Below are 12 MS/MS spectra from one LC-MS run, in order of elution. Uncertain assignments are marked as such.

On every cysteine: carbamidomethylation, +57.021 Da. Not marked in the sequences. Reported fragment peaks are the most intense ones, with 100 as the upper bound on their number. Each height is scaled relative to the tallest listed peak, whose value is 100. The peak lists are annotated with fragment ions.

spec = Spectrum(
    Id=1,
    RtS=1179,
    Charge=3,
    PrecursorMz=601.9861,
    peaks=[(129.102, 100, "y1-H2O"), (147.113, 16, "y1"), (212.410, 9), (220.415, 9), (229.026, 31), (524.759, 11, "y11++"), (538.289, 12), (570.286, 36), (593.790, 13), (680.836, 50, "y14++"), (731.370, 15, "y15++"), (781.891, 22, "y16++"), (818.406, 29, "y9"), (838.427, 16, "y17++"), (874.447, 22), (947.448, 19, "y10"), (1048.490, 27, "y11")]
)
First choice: KLTTPSKTEGSAGQAEAK
Estimated confidence: probable

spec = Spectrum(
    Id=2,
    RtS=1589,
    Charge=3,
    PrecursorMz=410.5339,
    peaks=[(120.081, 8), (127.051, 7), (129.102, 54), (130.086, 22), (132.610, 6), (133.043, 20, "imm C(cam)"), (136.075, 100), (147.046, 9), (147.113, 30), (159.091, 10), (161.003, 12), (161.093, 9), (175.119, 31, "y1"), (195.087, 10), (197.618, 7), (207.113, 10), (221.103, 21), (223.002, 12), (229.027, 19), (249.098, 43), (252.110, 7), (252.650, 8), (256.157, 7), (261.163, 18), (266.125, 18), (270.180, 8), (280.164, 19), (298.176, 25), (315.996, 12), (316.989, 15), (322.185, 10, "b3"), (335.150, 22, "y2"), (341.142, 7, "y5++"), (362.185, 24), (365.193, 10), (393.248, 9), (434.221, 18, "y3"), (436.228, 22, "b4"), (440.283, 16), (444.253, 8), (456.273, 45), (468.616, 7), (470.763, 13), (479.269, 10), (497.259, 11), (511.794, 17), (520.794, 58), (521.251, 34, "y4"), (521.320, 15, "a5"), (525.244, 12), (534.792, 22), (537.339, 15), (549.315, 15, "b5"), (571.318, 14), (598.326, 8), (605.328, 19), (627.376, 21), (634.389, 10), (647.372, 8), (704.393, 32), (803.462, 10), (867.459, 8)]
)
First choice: AIHNICSVCR
Estimated confidence: probable

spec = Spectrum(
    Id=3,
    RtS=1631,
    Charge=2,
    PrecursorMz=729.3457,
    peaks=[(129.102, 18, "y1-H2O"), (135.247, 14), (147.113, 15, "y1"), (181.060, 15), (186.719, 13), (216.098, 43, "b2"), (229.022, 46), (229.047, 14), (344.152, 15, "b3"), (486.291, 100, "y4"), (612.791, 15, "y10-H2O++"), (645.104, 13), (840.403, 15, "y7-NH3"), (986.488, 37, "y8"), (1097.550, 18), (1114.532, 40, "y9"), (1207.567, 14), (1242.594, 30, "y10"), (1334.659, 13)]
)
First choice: SQQQEQQDPLEK
Estimated confidence: probable

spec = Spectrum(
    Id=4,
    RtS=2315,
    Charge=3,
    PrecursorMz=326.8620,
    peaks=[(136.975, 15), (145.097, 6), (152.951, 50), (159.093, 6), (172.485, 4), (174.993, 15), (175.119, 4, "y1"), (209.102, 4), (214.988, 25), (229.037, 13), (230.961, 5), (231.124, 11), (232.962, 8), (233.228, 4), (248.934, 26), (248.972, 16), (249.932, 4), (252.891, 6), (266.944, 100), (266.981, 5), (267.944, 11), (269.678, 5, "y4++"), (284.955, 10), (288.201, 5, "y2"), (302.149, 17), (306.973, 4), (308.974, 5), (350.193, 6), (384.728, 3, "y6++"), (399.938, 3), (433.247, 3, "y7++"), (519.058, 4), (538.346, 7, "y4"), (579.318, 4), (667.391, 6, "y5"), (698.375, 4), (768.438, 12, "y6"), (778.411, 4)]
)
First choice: IPTEHLLR
Estimated confidence: probable

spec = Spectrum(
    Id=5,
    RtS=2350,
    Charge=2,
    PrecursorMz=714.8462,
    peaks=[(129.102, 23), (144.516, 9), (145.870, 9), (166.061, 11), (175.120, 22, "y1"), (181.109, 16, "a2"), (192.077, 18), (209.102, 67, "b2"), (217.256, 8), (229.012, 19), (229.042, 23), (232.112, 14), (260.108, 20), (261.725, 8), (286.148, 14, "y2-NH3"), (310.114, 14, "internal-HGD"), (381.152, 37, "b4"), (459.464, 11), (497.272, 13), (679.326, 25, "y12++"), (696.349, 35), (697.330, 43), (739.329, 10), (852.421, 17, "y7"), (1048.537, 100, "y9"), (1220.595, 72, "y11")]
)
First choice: AHGDPVSESFVQR
Estimated confidence: probable

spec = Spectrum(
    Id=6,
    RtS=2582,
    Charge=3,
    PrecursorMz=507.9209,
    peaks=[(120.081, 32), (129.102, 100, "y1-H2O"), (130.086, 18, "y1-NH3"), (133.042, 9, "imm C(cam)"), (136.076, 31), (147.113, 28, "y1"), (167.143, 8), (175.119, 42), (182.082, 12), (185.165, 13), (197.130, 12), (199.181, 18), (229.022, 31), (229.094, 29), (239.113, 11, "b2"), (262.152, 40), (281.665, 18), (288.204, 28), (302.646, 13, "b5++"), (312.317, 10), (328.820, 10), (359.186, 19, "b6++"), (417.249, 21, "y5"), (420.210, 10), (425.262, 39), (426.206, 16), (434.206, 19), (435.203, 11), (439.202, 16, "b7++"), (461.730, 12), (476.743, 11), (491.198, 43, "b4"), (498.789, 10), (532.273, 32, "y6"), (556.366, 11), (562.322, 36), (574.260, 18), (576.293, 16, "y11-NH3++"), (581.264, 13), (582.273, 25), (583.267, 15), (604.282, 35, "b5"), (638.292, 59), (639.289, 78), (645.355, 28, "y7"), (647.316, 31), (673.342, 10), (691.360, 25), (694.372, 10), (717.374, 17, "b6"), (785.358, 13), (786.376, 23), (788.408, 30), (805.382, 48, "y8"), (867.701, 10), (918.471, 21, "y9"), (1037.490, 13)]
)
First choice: THDHLLCLDGGGVK
Estimated confidence: confident
Further peaks fit a co-eluting peptide: GGNFGFGDSR, charge 2, m/z 507.23; its peaks: y1 175.119, b3 229.094, y2 262.152, y5 581.264, y6 638.292, y7 785.358

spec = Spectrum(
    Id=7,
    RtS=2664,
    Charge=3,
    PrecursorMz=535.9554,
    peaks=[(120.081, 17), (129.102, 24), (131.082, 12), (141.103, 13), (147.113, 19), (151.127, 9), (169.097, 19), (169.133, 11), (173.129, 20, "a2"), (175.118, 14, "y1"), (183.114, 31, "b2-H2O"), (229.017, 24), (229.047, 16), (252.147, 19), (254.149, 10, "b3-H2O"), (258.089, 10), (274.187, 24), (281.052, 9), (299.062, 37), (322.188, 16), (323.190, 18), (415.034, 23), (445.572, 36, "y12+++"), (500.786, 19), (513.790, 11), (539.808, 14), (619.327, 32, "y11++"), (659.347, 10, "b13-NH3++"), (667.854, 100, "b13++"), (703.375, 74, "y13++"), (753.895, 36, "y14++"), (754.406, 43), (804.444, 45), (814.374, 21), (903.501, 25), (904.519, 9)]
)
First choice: VTAPCTPLRGPPSPR
Estimated confidence: probable

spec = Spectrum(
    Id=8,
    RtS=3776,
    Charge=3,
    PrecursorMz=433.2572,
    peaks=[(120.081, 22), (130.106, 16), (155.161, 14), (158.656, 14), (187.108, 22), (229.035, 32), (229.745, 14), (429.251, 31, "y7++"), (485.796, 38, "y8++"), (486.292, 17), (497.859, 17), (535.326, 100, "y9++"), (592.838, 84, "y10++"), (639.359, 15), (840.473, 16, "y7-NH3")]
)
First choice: IDVIGNEILRR
Estimated confidence: probable

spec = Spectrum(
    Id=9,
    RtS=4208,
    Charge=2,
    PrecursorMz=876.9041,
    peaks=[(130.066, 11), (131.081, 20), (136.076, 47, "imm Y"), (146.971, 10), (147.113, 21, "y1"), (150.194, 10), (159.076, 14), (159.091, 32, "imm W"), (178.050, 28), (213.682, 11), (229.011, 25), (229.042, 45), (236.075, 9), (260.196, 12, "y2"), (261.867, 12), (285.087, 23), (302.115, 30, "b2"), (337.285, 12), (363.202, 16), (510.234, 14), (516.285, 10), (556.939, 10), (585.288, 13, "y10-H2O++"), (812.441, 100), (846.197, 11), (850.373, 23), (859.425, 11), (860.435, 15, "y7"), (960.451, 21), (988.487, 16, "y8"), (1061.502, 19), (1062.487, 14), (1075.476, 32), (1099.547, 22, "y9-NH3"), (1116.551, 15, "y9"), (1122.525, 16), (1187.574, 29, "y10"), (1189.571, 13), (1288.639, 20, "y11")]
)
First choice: WDYTAQQDQELDIK
Estimated confidence: confident

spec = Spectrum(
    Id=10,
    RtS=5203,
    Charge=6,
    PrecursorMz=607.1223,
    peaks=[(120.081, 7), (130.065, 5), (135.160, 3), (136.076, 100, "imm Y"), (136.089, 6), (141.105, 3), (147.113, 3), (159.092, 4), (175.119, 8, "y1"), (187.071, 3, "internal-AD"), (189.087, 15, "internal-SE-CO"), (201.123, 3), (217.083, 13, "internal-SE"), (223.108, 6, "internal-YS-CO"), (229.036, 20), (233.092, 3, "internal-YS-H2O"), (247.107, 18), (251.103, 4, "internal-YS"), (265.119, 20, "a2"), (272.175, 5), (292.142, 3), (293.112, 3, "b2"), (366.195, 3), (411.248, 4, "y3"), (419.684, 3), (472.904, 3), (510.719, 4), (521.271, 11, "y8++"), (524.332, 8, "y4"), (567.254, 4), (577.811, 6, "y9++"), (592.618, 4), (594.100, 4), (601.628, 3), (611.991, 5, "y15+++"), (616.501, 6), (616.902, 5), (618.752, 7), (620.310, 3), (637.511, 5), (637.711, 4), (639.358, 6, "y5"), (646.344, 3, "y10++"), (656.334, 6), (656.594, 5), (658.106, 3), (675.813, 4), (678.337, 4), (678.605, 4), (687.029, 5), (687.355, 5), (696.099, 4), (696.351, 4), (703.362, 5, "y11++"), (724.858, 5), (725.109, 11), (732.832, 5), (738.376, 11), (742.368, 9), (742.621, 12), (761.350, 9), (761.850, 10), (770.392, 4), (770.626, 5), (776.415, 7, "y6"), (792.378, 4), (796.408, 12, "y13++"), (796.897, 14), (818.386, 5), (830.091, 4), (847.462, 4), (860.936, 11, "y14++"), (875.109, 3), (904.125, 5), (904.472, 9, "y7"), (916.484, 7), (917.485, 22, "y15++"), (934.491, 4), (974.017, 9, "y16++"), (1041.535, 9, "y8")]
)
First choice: EYYSEADASHCIHQILESVNHIHQHDIVHR
Estimated confidence: confident

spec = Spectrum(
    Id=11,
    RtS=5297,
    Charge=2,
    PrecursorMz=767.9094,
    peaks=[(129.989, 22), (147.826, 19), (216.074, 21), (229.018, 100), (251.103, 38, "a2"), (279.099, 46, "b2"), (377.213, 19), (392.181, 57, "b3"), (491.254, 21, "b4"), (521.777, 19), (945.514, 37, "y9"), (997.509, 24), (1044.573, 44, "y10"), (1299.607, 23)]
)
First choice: DYLVVAQEALSAQK
Estimated confidence: probable

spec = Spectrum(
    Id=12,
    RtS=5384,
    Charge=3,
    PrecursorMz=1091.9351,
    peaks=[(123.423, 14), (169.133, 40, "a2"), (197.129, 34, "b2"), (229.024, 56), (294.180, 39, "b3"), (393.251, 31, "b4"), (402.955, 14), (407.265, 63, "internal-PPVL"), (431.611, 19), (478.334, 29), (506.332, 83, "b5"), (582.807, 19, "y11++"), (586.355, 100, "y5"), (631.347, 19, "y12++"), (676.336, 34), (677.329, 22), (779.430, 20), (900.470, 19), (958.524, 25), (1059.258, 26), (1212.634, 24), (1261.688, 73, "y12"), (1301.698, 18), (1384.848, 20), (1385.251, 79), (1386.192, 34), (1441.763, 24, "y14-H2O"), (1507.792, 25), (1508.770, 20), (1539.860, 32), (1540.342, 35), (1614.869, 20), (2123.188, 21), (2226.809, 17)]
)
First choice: VPPVLPAPLTPHGTSPVGPPTPPPAPTDPQLTK
Estimated confidence: possible

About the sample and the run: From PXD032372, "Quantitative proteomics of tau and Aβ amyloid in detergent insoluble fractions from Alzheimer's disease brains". Organism: Homo sapiens. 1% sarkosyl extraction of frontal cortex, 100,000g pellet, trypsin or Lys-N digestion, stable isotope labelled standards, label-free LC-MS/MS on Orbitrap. Proteins were subjected to digestion with trypsin. The fragmentation method was HCD, and the measurements were made on Orbitrap Eclipse.